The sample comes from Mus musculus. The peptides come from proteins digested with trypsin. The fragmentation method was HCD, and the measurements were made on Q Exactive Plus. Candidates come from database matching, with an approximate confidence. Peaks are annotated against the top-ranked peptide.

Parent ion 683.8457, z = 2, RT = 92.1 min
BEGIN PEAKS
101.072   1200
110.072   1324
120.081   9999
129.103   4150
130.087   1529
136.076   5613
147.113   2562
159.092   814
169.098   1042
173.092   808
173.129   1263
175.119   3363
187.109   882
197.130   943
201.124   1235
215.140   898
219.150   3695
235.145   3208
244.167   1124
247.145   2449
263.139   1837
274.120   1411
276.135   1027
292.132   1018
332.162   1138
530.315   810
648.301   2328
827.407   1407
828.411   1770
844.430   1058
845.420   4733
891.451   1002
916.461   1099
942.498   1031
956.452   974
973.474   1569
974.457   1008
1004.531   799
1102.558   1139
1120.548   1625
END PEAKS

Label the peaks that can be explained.
y1 +K = 147.113, y4 +HFV = 530.315, y7 +AED = 845.420, y8 +Q = 973.474, y9 +F = 1120.548, b2 +VF = 247.145, y1-18 = 129.103, y1-17 = 130.087, y7-18 = 827.407, y8-17 = 956.452, a2 = 219.150, int. FQ = 276.135, Imm-Q = 101.072, Imm-H = 110.072, Imm-F = 120.081

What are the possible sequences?
VFFQAEDHFVK
Probability correct: 0.99
Competing matches: nothing close

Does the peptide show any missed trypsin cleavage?
Missed sites: 0.

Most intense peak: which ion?
The peak at m/z 120.081 is the ion Imm-F, which here means the immonium ion of phenylalanine.

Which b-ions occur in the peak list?
b2.